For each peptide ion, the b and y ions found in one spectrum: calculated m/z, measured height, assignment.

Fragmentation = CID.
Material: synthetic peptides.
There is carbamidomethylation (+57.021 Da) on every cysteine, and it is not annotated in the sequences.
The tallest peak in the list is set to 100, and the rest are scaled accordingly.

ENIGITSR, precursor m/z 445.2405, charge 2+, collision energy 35
175.119 : 4 <y1>; 244.093 : 6 <b2>; 262.151 : 10 <y2>; 323.698 : 7 <y6++>; 357.177 : 6 <b3>;
363.199 : 100 <y3>; 414.198 : 8 <b4>; 476.283 : 7 <y4>; 527.282 : 4 <b5>; 533.304 : 32 <y5>;
646.388 : 7 <y6>; 715.362 : 1 <b7>

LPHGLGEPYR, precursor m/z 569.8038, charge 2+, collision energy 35
348.203 : 1 <b3>; 435.235 : 3 <y3>; 464.735 : 100 <y8++>; 513.262 : 2 <y9++>; 518.309 : 1 <b5>;
621.299 : 3 <y5>; 704.373 : 1 <b7>; 734.383 : 2 <y6>; 791.405 : 6 <y7>; 928.464 : 2 <y8>

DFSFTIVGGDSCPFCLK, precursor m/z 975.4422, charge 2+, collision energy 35
420.228 : 8 <y3>; 497.203 : 1 <b4>; 513.723 : 2 <y8++>; 542.234 : 2 <y9++>; 567.296 : 1 <y4>;
570.744 : 3 <y10++>; 598.251 : 8 <b5>; 620.278 : 2 <y11++>; 664.349 : 50 <y5>; 676.820 : 4 <y12++>;
711.335 : 16 <b6>; 727.344 : 3 <y13++>; 800.879 : 4 <y14++>; 810.403 : 22 <b7>; 824.379 : 15 <y6>;
844.395 : 11 <y15++>; 867.425 : 10 <b8>; 911.411 : 24 <y7>; 917.929 : 8 <y16++>; 924.446 : 6 <b9>;
1026.438 : 11 <y8>; 1039.473 : 7 <b10>; 1083.460 : 32 <y9>; 1126.505 : 8 <b11>; 1140.481 : 100 <y10>;
1239.550 : 54 <y11>; 1286.536 : 16 <b12>; 1352.634 : 12 <y12>; 1453.681 : 5 <y13>; 1530.657 : 5 <b14>;
1690.688 : 4 <b15>; 1803.772 : 5 <b16>

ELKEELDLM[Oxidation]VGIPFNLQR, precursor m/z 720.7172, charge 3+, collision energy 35
303.178 : 1 <y2>; 387.716 : 25 <y6++>; 444.259 : 2 <y7++>; 472.769 : 1 <y8++>; 500.271 : 1 <b4>;
522.303 : 3 <y9++>; 530.305 : 5 <y4>; 559.276 : 5 <b9++>; 595.821 : 3 <y10++>; 608.810 : 10 <b10++>;
629.314 : 5 <b5>; 637.321 : 22 <b11++>; 652.363 : 2 <y11++>; 677.373 : 5 <y5>; 693.863 : 91 <b12++>;
709.877 : 2 <y12++>; 742.398 : 3 <b6>; 774.426 : 100 <y6>; 815.923 : 1 <b14++>; 857.425 : 3 <b7>;
872.945 : 2 <b15++>; 887.510 : 5 <y7>; 929.487 : 6 <b16++>; 944.531 : 14 <y8>; 959.509 : 3 <y16++>;
970.509 : 3 <b8>; 993.516 : 4 <b17++>; 1043.600 : 4 <y9>; 1117.545 : 3 <b9>; 1216.613 : 1 <b10>;
1273.634 : 6 <b11>; 1386.719 : 8 <b12>

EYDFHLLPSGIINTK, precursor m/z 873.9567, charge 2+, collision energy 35
362.203 : 3 <y3>; 408.140 : 2 <b3>; 475.287 : 5 <y4>; 588.372 : 2 <y5>; 596.856 : 9 <y11++>;
645.393 : 2 <y6>; 670.390 : 12 <y12++>; 692.267 : 13 <b5>; 693.359 : 6 <b12++>; 727.904 : 3 <y13++>;
732.425 : 2 <y7>; 800.904 : 2 <b14++>; 805.352 : 29 <b6>; 809.435 : 4 <y14++>; 829.478 : 100 <y8>;
918.436 : 49 <b7>; 942.562 : 41 <y9>; 1015.488 : 1 <b8>; 1055.646 : 26 <y10>; 1192.705 : 8 <y11>;
1272.626 : 4 <b11>; 1339.773 : 2 <y12>; 1385.710 : 3 <b12>; 1499.753 : 2 <b13>; 1600.801 : 2 <b14>

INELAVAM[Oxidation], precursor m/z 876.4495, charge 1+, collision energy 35
336.159 : 6 <y3>; 357.177 : 17 <b3>; 407.196 : 14 <y4>; 470.261 : 5 <b4>; 520.280 : 8 <y5>;
541.298 : 28 <b5>; 640.366 : 100 <b6>; 649.323 : 8 <y6>; 711.404 : 67 <b7>; 763.365 : 1 <y7>

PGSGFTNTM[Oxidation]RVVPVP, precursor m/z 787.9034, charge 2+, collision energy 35
312.192 : 8 <y3>; 411.260 : 2 <y4>; 446.203 : 4 <b5>; 457.760 : 2 <y8++>; 533.243 : 2 <b10++>;
565.305 : 5 <y10++>; 582.777 : 24 <b11++>; 632.311 : 42 <b12++>; 661.294 : 2 <b7>; 666.430 : 3 <y6>;
680.838 : 25 <b13++>; 730.372 : 100 <b14++>; 739.377 : 5 <y14++>; 914.513 : 1 <y8>; 1028.556 : 2 <y9>;
1065.478 : 1 <b10>; 1129.603 : 2 <y10>; 1164.547 : 4 <b11>; 1263.615 : 43 <b12>